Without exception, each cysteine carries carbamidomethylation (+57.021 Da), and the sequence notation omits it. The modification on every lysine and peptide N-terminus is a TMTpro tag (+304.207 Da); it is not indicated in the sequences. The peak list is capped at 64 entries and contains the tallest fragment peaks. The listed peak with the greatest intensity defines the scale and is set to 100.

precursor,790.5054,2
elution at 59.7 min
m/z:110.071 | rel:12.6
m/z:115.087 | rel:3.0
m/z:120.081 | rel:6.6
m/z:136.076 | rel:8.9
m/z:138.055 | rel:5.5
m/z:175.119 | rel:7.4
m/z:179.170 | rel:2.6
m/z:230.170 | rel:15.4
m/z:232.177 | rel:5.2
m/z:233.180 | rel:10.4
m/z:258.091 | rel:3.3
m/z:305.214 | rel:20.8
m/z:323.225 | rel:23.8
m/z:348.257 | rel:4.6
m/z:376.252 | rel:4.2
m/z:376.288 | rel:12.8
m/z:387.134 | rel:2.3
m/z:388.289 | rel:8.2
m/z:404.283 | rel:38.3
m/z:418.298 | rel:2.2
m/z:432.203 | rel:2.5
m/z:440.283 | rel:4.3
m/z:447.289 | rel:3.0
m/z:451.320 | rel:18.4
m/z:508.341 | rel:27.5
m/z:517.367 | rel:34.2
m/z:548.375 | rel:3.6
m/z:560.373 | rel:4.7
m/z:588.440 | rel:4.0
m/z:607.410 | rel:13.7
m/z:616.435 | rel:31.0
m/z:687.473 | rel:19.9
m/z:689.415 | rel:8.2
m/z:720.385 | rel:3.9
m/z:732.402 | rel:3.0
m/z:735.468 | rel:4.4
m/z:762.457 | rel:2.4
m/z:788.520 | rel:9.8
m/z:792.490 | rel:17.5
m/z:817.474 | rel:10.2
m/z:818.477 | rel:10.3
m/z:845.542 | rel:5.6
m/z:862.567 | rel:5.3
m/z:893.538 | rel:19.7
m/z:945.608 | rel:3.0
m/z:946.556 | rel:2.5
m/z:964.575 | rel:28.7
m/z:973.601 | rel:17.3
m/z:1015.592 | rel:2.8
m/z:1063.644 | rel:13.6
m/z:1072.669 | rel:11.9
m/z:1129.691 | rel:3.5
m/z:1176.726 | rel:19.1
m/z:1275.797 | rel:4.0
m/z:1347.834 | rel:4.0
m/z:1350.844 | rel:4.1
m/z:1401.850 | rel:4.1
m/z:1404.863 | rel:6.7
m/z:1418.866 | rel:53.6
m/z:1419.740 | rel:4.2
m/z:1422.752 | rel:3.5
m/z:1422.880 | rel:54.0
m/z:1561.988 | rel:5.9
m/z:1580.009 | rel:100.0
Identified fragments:
| m/z | ion |
|---|---|
| 305.214 | intact tag |
| 376.288 | a1 |
| 404.283 | b1 |
| 451.320 | y1 |
| 508.341 | y2 |
| 517.367 | b2 |
| 588.440 | a3 |
| 607.410 | y3 |
| 616.435 | b3 |
| 687.473 | b4 |
| 735.468 | y4 |
| 788.520 | b5 |
| 792.490 | y5 |
| 845.542 | b6 |
| 893.538 | y6 |
| 945.608 | a7 |
| 946.556 | y7-H2O |
| 964.575 | y7 |
| 973.601 | b7 |
| 1063.644 | y8 |
| 1072.669 | b8 |
| 1129.691 | b9 |
| 1176.726 | y9 |
| 1580.009 | precursor |
Possible peptides:
1. VLVATGQVGK (prob. 99%)
Molecular formula: C59[13C]14H128N14[15N]4O19
From protein: Echinoderm microtubule-associated protein-like 5 (Eml5, Q6ED65)
Residues: 74-83
Taxon: Rattus norvegicus
Precursor neutral mass: 1578.996 Da
Stretches of unproven order: none

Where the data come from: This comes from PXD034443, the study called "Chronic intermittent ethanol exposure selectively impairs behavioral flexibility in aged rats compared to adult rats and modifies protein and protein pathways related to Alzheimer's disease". The sample material stems from Rattus norvegicus. Sample details: material: hippocampus; time: aged (70 weeks old at start); tmt mix: ethanol gavage and water gavage rats; fraction: 18. The peptides result from digestion with trypsin. Recorded on Q Exactive HF.